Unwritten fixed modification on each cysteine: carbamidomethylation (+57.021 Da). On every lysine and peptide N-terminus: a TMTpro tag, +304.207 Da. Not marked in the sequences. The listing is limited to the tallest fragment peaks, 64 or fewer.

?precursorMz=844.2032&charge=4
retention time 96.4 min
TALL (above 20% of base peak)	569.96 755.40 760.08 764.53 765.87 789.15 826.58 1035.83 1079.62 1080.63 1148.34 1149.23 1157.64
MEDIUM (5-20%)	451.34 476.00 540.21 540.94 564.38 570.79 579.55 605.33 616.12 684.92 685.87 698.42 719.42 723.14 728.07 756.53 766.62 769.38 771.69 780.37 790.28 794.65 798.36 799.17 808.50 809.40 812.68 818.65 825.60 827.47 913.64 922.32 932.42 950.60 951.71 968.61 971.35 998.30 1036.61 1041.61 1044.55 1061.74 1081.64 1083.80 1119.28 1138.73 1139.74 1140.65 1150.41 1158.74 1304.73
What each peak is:
y10 2+	569.96
y6	755.40
y6 isotope	756.53
b5	764.53
b11 2+	765.87
y14 2+	789.15
y8 or y17-H2O 2+	913.64
y17 2+	922.32
b6	950.60
y19 2+	1035.83
y9	1041.61
b7-H2O	1061.74
b7	1079.62
b7 isotope	1080.63
y10	1138.73
y21 2+	1148.34
b9	1304.73
Ranked matches:
  LFAGAWEPQPEGPLPLDIPQASPQQVQR - 90%
Modifications: only the fixed ones
Calculated mass: 3372.7791 Da
Matched intensity: 47%
Cleavages seen: 9 of 27
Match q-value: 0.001
Protein: 2-hydroxyacyl-CoA lyase 2 (ILVBL, A1L0T0)
Organism: Homo sapiens
Measured neutral mass: 3372.784 Da
Termini: one end was not made by the enzyme

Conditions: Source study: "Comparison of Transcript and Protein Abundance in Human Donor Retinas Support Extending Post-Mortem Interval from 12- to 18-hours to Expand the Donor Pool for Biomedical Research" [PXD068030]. The biological source of the sample is Homo sapiens. Conditions of this sample: material: retina (macular punch inferior to fovea); mixed in multiplex: post-mortem interval 12 h and 18 h, 7 donors; fraction: high pH fraction 29% acetonitrile. Proteins were cut into peptides with trypsin. Instrument used: Orbitrap Eclipse. Fragmentation used: CID. Fragment masses are of low resolution, good to about 0.5 m/z.